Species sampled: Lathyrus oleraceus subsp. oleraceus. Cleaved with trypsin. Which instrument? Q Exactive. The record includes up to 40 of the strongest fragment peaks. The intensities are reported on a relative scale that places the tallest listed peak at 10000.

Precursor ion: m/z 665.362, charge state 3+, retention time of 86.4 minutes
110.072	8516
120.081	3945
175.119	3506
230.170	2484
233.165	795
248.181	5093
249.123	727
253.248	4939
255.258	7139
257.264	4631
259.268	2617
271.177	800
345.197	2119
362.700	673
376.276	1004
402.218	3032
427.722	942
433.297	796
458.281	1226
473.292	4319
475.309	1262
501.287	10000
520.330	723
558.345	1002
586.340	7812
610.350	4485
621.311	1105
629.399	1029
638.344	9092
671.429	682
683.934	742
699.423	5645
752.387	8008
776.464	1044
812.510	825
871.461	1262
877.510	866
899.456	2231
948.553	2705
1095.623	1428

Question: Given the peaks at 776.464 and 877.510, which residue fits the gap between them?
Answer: The gap equals 101.046 and corresponds to threonine (T), which has a residue mass of 101.048.

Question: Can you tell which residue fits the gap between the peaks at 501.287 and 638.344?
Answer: Observed 137.057, residue mass 137.059, matched to histidine (H).

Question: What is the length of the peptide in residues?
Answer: Peptide length = 15 residues.

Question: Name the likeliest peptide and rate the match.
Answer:
* [TMT6plex]-DGVHNFFATFIEVLR - near certain, 99%

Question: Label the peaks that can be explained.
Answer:
110.072: immonium H
120.081: immonium F
175.119: y1
230.170: whole tag
249.123: int(TF)
271.177: y2-NH3
345.197: b1
402.218: b2
473.292: a3
501.287: b3
610.350: a4
629.399: y5
638.344: b4
752.387: b5
776.464: y6
871.461: a6
877.510: y7
899.456: b6
948.553: y8
1095.623: y9

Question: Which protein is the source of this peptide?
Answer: Glucose-6-phosphate isomerase (KIW84_022096, A0A9D5BAR9, Pisum sativum), residues 432 to 446.

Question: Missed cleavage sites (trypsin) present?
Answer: There are none.